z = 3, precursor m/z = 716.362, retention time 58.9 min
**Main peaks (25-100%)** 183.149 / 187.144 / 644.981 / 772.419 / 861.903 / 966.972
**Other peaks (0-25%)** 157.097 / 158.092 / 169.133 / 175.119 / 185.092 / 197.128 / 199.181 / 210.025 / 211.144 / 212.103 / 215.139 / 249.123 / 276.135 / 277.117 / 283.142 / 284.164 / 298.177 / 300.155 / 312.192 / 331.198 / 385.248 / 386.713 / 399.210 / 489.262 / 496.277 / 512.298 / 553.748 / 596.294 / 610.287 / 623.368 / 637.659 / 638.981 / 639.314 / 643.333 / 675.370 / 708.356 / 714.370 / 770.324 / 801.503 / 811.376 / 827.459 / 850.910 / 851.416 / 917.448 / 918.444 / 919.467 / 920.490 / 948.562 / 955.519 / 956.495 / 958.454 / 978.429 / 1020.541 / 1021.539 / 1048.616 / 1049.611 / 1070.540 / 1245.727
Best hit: TLPLTGSTFHDQIAMLSHR and a sodium ion in place of a proton (+21.982 Da), position not fixed by the fragments
Match probability: 0.90
Other candidates: -
Protein match: Double-stranded RNA-specific adenosine deaminase (ADAR, P55265)
What each peak is: y1 at 175.119, y3 at 399.210, y4 at 512.298, y5 at 643.333, y6 at 714.370, y7 at 827.459, y8 at 955.519, y14²⁺ at 811.376, y15²⁺ at 861.903, y17²⁺ at 966.972, y17³⁺ at 644.981, b2 at 215.139, b3 at 312.192, b17²⁺ at 918.444, y1-NH3 at 158.092, y17-NH3²⁺ at 958.454, b2-H2O at 197.128, b13-H2O²⁺ at 708.356, a2 at 187.144, internal LP-CO at 183.149, internal LP at 211.144, internal TF at 249.123

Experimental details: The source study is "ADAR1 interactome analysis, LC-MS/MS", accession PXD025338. Biological source: Homo sapiens. Conditions of this sample: strain: HEK-293T; material: cells. For digestion, trypsin was used. MS2 spectra: HCD, acquired on Q Exactive.